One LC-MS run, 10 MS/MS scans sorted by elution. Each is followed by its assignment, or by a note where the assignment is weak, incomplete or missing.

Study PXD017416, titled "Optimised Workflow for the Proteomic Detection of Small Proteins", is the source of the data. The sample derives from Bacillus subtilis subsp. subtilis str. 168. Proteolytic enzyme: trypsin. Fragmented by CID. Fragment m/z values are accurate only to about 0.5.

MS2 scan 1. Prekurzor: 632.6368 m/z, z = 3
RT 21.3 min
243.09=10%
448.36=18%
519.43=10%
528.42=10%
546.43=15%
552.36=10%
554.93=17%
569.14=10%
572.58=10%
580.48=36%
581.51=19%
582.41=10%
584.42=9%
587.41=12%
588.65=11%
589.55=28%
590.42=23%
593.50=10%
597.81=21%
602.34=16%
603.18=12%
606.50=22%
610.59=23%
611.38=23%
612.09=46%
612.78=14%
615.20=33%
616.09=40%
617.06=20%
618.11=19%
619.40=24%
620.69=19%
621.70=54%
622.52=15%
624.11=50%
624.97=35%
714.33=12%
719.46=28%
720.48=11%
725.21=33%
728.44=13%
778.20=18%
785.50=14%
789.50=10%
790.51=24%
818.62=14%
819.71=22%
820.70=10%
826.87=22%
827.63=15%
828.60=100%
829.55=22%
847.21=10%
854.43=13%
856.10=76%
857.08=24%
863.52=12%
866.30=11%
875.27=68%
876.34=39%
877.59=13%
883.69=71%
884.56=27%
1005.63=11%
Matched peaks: 714.33 = y6 | 785.50 = y7 | 615.20 = y10(2+) | 854.43 = b7 | 789.50 = b13(2+) | 875.27 = b15(2+)
Rank 1: KPDLTLE(cam)EQAEEHGDK, probability 0.35 / (cam)-KPDLTLEEQAEEHGDK, probability 0.10 / KPD(cam)LTLEEQAEEHGDK, probability 0.10 / K(cam)PDLTLEEQAEEHGDK, probability 0.05

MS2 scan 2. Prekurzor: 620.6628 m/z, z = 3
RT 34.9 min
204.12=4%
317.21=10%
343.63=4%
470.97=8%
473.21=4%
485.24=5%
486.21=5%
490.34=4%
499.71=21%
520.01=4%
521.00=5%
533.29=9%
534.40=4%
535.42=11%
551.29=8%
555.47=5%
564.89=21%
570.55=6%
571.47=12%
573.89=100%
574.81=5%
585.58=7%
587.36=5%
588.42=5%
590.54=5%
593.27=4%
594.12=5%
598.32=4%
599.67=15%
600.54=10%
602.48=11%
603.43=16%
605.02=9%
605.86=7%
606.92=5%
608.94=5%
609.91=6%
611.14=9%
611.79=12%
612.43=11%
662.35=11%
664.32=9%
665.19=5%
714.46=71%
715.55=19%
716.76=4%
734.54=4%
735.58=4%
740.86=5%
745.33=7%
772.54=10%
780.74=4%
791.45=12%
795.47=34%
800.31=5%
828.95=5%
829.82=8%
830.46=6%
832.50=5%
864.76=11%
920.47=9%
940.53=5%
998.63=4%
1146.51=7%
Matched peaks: no ion series assigned
Rank 1: unidentified

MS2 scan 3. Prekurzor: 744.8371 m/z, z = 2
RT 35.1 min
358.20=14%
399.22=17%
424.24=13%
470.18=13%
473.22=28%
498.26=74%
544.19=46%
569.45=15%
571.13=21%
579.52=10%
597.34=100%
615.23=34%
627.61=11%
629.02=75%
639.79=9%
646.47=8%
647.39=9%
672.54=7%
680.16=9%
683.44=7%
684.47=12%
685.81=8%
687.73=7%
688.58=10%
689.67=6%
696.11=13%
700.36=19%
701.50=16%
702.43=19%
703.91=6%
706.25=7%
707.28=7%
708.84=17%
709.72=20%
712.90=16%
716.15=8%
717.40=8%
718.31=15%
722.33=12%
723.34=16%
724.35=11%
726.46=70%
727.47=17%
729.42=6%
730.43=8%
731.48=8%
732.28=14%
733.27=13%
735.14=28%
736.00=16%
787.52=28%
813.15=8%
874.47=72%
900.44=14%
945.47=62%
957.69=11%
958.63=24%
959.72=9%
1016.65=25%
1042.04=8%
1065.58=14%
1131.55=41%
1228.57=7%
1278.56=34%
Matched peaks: 424.24 = y3 | 571.13 = y4 | 700.36 = y5 | 787.52 = y6 | 874.47 = y7 | 945.47 = y8 | 1016.65 = y9 | 1131.55 = y10 | 1278.56 = y11 | 639.79 = y11(2+) | 358.20 = b3 | 473.22 = b4 | 544.19 = b5 | 615.23 = b6 | 702.43 = b7 | 1065.58 = b10 | 1228.57 = b11 | 683.44 = y5-NH3 | 597.34 = b6-H2O | 684.47 = b7-H2O | 900.44 = b9-H2O
Rank 1: (+26)-LAM(ox)DAASSEFYNK, probability 0.85
Precursor error: -0.4 ppm | Order not shown by the fragments: L1-A2, N12-K13

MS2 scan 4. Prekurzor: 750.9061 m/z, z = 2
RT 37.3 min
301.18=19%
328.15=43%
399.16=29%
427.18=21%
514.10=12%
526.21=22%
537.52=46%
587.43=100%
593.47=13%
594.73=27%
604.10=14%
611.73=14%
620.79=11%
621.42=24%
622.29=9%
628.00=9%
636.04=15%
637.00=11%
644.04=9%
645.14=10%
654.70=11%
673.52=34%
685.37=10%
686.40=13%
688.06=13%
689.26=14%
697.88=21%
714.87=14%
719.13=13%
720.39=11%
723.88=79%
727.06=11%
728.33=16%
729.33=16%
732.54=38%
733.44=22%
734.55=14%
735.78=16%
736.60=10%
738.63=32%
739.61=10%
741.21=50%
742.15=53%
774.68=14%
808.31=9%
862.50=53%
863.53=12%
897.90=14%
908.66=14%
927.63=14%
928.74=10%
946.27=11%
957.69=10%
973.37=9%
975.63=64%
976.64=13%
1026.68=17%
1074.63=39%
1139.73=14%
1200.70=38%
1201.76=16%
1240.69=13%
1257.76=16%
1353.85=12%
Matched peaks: 301.18 = y3 | 862.50 = y7 | 975.63 = y8 | 1074.63 = y9 | 587.43 = y10(2+) | 645.14 = y11(2+) | 673.52 = y12(2+) | 328.15 = b3 | 427.18 = b4 | 526.21 = b5 | 908.66 = b8 | 1200.70 = b10 | 1257.76 = b11 | 621.42 = b6-H2O | 1240.69 = b11-NH3 | 399.16 = a4 | 742.15 = prec-H2O(2+) | 622.29 = b6-H2O M+1 | 863.53 = y7 M+1 | 976.64 = y8 M+1 | 1201.76 = b10 M+1
Rank 1: (+26)-EGDVVIIRYEGPK, probability 0.85
Precursor error: -0.5 ppm | Order not shown by the fragments: I7-R8, Y9-E10, P12-K13

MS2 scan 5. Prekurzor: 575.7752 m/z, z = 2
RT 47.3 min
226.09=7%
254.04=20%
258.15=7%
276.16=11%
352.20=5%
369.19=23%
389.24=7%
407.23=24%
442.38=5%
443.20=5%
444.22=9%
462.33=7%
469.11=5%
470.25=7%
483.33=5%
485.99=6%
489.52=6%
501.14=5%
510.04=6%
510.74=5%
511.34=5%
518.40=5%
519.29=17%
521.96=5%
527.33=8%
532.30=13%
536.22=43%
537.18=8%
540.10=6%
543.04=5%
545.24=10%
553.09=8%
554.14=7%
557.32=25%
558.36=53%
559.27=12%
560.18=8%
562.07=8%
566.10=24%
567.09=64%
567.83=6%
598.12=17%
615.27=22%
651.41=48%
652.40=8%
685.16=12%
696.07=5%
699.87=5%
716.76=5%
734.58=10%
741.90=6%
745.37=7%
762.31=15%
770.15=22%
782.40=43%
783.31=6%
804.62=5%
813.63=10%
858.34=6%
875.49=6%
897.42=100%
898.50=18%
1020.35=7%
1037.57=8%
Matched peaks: 276.16 = y2 | 389.24 = y3 | 536.22 = y4 | 651.41 = y5 | 782.40 = y6 | 897.42 = y7 | 254.04 = b2 | 369.19 = b3 | 615.27 = b5 | 762.31 = b6 | 875.49 = b7 | 258.15 = y2-H2O | 518.40 = y4-H2O | 519.29 = y4-NH3 | 352.20 = b3-NH3 | 745.37 = b6-NH3 | 858.34 = b7-NH3 | 226.09 = a2 | 567.09 = prec-H2O(2+) | 537.18 = y4 M+1 | 652.40 = y5 M+1 | 783.31 = y6 M+1 | 898.50 = y7 M+1
Rank 1: (+26)-LNDMDFIEK, probability 0.35

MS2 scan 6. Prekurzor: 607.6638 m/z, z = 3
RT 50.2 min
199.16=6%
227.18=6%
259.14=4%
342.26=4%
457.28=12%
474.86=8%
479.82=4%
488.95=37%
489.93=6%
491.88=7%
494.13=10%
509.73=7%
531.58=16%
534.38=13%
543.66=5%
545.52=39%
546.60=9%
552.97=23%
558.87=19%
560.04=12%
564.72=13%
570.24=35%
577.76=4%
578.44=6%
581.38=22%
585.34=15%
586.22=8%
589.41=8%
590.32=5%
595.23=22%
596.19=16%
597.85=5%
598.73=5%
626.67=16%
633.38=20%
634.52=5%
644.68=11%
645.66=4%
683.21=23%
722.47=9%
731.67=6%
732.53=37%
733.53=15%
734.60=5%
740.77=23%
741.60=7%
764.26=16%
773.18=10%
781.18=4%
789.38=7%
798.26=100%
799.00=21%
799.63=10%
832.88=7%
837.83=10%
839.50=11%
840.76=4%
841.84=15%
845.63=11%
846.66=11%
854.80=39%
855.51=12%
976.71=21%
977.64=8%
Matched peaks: 534.38 = y4 | 633.38 = y5 | 732.53 = y6 | 845.63 = y7 | 491.88 = y8(2+) | 626.67 = y10(2+) | 683.21 = y11(2+) | 740.77 = y12(2+) | 494.13 = y12(3+) | 798.26 = y13(2+) | 841.84 = y14(2+) | 227.18 = b2 | 342.26 = b3 | 457.28 = b4 | 839.50 = b7 | 976.71 = b8 | 488.95 = b8(2+) | 545.52 = b9(2+) | 595.23 = b10(2+) | 644.68 = b11(2+) | 773.18 = b13(2+) | 837.83 = b14(2+) | 558.87 = b14(3+) | 259.14 = y2-H2O | 764.26 = b13-H2O(2+) | 199.16 = a2 | 570.24 = y9(2+) or b5 | 634.52 = y5 M+1 | 733.53 = y6 M+1 | 977.64 = b8 M+1
Rank 1: (+26)-ISDDIIRHIVVKEEE, probability 0.90
Precursor error: +0.9 ppm | Order not shown by the fragments: I6-R7, K12-E13

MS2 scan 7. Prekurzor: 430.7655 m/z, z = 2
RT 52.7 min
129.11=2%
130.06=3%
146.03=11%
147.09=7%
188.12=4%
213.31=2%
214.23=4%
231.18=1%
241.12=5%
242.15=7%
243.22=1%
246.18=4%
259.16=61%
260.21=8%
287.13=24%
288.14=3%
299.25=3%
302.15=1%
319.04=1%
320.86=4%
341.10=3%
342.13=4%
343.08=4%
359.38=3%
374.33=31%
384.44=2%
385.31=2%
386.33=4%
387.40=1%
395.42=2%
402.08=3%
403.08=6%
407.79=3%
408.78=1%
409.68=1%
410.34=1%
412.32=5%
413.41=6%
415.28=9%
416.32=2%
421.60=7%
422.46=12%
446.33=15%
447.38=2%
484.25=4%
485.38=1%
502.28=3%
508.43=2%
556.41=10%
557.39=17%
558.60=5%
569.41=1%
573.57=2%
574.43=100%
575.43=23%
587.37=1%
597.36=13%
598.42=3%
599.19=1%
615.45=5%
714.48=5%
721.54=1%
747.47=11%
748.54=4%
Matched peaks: 246.18 = y2 | 359.38 = y3 | 446.33 = y4 | 574.43 = y5 | 287.13 = b2 | 415.28 = b3 | 502.28 = b4 | 615.45 = b5 | 714.48 = b6 | 130.06 = y1-NH3 | 556.41 = y5-H2O | 557.39 = y5-NH3 | 484.25 = b4-H2O | 597.36 = b5-H2O | 259.16 = a2 | 416.32 = b3 M+1 | 447.38 = y4 M+1 | 485.38 = b4-H2O M+1 | 575.43 = y5 M+1
Rank 1: (+26)-LFQSIVK, probability 0.60

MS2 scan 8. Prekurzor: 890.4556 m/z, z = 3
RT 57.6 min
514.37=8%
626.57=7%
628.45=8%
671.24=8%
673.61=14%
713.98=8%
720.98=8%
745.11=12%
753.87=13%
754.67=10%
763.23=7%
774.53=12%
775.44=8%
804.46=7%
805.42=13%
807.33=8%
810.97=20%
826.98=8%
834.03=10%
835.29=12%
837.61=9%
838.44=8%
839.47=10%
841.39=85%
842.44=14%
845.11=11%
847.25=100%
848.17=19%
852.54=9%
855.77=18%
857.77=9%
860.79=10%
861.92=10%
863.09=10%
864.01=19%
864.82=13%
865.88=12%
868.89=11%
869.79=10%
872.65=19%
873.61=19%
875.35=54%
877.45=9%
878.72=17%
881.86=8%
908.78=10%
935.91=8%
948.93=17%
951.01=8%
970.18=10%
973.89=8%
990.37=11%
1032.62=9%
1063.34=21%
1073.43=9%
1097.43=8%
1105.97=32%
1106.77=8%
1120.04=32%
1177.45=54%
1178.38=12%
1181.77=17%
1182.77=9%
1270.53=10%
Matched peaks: 673.61 = y5 | 774.53 = y6 | 1105.97 = y18(2+) | 1181.77 = b10 | 875.35 = b15(2+) | 948.93 = b16(2+) | 1063.34 = b18(2+) | 1120.04 = b19(2+) | 847.25 = b21(3+) | 745.11 = y12(2+) or b13-H2O(2+) | 775.44 = y6 M+1 | 1182.77 = b10 M+1
Rank 1: VFVNMFGRETPVELEFTQID(cam)KL, probability 0.20 / VFVNMFGRETPVELEFTQIDK(cam)L, probability 0.15

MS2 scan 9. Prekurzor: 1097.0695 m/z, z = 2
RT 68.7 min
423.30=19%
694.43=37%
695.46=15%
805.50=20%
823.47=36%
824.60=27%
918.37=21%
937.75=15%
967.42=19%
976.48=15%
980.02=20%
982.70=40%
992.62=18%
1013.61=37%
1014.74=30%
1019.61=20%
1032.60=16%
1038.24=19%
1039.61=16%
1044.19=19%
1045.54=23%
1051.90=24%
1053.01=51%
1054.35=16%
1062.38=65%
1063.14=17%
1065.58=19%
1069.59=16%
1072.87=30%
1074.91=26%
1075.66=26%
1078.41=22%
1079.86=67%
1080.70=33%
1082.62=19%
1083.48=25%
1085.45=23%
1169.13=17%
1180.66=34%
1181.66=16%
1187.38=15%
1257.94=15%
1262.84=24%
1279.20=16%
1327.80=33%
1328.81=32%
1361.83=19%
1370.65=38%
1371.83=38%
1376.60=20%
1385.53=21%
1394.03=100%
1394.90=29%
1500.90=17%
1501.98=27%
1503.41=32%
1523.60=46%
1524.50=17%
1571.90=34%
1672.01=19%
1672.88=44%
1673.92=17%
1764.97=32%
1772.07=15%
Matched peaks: 694.43 = y6 | 823.47 = y7 | 1180.66 = y10 | 1327.80 = y11 | 423.30 = b4 | 1013.61 = b9 | 1370.65 = b12 | 805.50 = y7-H2O | 695.46 = y6 M+1 | 1014.74 = b9 M+1 | 1181.66 = y10 M+1 | 1328.81 = y11 M+1 | 1371.83 = b12 M+1
Rank 1: (+26)-IAVLVTDQFEDIEYTSPVK, probability 0.35

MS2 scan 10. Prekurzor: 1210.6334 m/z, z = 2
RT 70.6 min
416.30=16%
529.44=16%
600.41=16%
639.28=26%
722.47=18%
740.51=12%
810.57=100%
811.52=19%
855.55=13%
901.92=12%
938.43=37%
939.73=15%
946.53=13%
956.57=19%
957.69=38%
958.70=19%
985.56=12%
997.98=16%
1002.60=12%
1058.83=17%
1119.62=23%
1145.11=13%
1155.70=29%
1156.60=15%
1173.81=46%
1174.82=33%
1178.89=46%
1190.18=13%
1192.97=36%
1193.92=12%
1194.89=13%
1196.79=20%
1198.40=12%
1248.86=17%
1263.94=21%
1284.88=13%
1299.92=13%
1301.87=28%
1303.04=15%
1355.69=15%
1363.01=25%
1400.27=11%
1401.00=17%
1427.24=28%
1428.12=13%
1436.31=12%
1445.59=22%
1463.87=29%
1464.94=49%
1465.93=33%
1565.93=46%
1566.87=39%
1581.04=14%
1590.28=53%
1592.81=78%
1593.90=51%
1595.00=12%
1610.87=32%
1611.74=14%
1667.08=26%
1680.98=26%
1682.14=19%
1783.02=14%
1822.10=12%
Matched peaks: 416.30 = y4 | 529.44 = y5 | 600.41 = y6 | 810.57 = y8 | 957.69 = y9 | 1058.83 = y10 | 1173.81 = y11 | 1301.87 = y12 | 1464.94 = y13 | 1593.90 = y14 | 1680.98 = y15 | 740.51 = b7 | 956.57 = b9 | 1119.62 = b10 | 1463.87 = b13 | 1610.87 = b14 | 939.73 = y9-H2O | 1284.88 = y12-NH3 | 722.47 = b7-H2O | 1592.81 = b14-H2O | 811.52 = y8 M+1 | 958.70 = y9 M+1 | 1174.82 = y11 M+1 | 1303.04 = y12 M+1 | 1465.93 = y13 M+1 | 1595.00 = y14 M+1 | 1611.74 = b14 M+1 | 1682.14 = y15 M+1
Rank 1: (+26)-ELGAELTSEYQDTFPLAIGVLK, probability 0.75